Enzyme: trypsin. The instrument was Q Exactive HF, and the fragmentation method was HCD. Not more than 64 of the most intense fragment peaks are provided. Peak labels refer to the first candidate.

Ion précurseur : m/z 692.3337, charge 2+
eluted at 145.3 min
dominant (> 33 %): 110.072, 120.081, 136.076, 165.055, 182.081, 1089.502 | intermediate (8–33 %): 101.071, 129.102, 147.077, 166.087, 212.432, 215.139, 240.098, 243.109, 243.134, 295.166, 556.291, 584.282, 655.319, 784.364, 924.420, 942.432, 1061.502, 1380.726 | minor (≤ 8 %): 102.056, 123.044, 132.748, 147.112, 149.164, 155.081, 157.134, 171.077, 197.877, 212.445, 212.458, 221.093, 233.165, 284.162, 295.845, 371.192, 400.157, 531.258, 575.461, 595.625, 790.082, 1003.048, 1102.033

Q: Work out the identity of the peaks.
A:
102.056 → imm(E)
110.072 → imm(H)
120.081 → imm(F)
136.076 → imm(Y)
157.134 → a2
182.081 → y1
295.166 → y2
556.291 → a5
584.282 → b5
655.319 → b6
784.364 → b7
924.420 → b9-H2O
942.432 → b9
1061.502 → a10
1089.502 → b10

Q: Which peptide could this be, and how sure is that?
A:
  ALDFHAETGFIY	0.99

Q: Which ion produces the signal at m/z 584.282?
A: m/z 584.282 is identified as b5, representing the first 5 residues (ALDFH), charge 1+.

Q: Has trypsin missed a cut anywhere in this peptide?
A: No.